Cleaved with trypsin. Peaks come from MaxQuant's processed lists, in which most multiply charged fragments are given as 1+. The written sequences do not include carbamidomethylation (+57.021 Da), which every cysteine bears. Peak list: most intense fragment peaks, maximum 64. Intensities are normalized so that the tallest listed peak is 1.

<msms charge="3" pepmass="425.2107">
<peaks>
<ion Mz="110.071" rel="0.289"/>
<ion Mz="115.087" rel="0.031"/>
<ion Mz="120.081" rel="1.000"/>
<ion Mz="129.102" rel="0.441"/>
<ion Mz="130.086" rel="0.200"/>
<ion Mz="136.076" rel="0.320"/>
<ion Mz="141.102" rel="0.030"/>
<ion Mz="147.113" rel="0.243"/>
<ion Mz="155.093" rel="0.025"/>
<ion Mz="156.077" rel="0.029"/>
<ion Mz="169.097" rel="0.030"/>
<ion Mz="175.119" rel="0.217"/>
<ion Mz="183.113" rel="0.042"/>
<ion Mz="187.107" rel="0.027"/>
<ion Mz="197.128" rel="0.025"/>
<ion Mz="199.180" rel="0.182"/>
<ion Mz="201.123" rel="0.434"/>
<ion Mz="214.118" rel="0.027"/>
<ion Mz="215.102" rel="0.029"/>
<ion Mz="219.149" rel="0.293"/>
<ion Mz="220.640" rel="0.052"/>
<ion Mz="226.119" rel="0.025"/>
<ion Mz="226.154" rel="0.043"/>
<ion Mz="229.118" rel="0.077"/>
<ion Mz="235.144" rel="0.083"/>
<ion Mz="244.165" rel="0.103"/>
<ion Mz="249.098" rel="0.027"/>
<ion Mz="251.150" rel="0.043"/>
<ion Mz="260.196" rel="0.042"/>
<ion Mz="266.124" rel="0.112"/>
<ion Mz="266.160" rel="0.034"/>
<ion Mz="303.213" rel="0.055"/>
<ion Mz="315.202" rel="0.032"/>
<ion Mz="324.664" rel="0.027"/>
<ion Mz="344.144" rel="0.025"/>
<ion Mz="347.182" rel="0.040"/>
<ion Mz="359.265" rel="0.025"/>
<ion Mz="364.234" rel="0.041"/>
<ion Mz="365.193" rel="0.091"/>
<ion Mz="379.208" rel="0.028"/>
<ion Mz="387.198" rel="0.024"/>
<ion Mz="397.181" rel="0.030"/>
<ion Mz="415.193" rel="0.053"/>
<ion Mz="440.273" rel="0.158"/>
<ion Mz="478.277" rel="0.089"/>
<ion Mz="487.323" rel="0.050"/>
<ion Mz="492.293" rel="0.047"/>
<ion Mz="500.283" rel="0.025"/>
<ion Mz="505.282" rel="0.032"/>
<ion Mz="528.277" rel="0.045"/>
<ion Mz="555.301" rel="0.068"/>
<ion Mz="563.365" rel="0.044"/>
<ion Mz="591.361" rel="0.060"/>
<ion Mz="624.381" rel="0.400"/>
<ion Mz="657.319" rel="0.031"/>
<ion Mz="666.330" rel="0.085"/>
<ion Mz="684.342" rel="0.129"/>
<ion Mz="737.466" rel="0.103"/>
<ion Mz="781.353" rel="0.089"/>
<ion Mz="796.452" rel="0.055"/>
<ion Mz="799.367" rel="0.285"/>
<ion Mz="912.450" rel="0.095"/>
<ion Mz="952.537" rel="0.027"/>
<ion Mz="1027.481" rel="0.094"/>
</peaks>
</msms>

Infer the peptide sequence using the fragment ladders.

Neutral mass 1272.610 Da (precursor m/z 425.2107, 3+).

Reading the y ions from the C-terminus, with water plus a proton (19.018) as the start:
y1 175.119: +156.101 = R
y2 303.213: +128.094 = K
y3 440.273: +137.060 = H
y4 555.301: +115.028 = D
y5 684.342: +129.041 = E
y6 799.367: +115.025 = tentatively D
y7 912.450: +113.083 = L/I
y8 1027.481: +115.031 = D
The gap from the last y ion to the whole peptide (MH+) is 246.14, which corresponds to a gap consistent with F + V

Sequence with mass gaps: [246.14]DL[115.025]EDHKR. Each L may be isoleucine.

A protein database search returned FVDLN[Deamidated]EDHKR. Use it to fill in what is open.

- FV: calculated 246.137, observed 246.14
- N[Deamidated]: calculated 115.027, observed 115.025
Calculated mass 1272.610 Da; observed 1272.610 Da.

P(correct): 99%
Interpreted peaks: y1 +R 175.119, y2 +K 303.213, y3 +H 440.273, y3 2+ 220.640, y4 +D 555.301, y5 +E 684.342, y6 +N[Deamidated] 799.367, y7 +L 912.450, y8 +D 1027.481, y5-H2O 666.330, y6-H2O 781.353, a2 219.149, internal-VD-CO 187.107, internal-DL-CO 201.123, internal-VD 215.102, internal-DL 229.118, internal-HK 266.160, internal-DLN[Deamidated] 344.144, imm(H) 110.071, imm(F) 120.081